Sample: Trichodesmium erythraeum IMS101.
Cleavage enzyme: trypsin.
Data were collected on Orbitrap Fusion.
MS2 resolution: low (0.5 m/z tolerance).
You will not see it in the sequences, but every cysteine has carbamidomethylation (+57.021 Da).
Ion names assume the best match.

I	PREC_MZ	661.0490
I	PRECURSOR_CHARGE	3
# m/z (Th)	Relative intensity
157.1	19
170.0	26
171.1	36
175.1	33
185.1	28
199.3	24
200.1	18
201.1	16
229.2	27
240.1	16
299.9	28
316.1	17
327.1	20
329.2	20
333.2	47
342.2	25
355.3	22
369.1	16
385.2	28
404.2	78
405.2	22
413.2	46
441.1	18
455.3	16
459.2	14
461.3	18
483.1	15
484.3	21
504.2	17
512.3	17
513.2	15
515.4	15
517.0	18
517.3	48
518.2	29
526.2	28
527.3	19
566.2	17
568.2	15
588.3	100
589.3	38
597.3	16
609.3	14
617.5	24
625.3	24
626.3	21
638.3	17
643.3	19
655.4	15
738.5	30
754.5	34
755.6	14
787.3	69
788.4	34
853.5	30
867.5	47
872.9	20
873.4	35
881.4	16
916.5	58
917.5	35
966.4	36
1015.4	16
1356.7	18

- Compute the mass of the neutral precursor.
  1980.125 Da, calculated as (m/z − 1.00728) × 3.

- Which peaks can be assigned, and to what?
  175.1 [y1 +R] | 333.2 [y3 +SA] | 404.2 [y4 +A] | 517.3 [y5 +I] | 588.3 [y6 +A] | 787.3 [y8 +QA] | 916.5 [y9 +E] | 459.2 [y9^2] | 1015.4 [y10 +V] | 1356.7 [y13 +IEV] | 512.3 [b5] | 625.3 [b6 +I] | 738.5 [b7 +I] | 867.5 [b8 +E] | 157.1 [y1-H2O] | 229.2 [y2-NH3] | 316.1 [y3-NH3] | 185.1 [a2] | 355.3 [a4] | 655.4 [prec-H2O^3] | 405.2 [y4 isotope] | 589.3 [y6 isotope] | 788.4 [y8 isotope] | 917.5 [y9 isotope]

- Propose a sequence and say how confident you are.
  VIGLEIIEVVEQAAIASAR
Confidence in the match: 99%

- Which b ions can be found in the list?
  b5, b6, b7 and b8.

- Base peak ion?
  The ion y6 gives the peak at m/z 588.3; it corresponds to the last 6 residues (AIASAR), charge 1+.

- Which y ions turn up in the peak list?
  y1, y3, y4, y5, y6, y8, y9, y10 and y13.

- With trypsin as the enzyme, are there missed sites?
  None were missed.